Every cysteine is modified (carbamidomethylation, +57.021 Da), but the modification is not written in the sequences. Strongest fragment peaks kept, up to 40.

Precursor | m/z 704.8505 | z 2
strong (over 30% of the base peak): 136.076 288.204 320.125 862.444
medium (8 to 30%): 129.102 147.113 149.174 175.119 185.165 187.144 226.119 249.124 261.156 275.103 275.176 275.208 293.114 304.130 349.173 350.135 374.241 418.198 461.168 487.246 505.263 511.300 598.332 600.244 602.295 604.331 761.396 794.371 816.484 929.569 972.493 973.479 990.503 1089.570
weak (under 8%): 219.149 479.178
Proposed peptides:
- DGFVQTYSHLGGK (near certain, 99%)
Mods: none; Error: +5.8 ppm; Matched intensity: 49%; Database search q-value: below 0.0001; Species: Fusobacterium nucleatum; Precursor neutral mass: 1407.686 Da
Identified fragments:
147.11 → y1
261.16 → y3
374.24 → y4
511.30 → y5
598.33 → y6
761.40 → y7
862.44 → y8
990.50 → y9
1089.57 → y10
320.13 → b3
129.10 → y1-H2O
972.49 → y9-H2O
973.48 → y9-NH3
487.25 → y9-NH3 2+
136.08 → immonium Y

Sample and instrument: The material is from Fusobacterium nucleatum subsp. nucleatum ATCC 23726. Recorded for this sample: strain: ATCC 23726; material: cells; genome: NZ_CP028109.1. Cleaved with trypsin. Fragmentation was carried out by HCD, with Orbitrap Fusion as the instrument.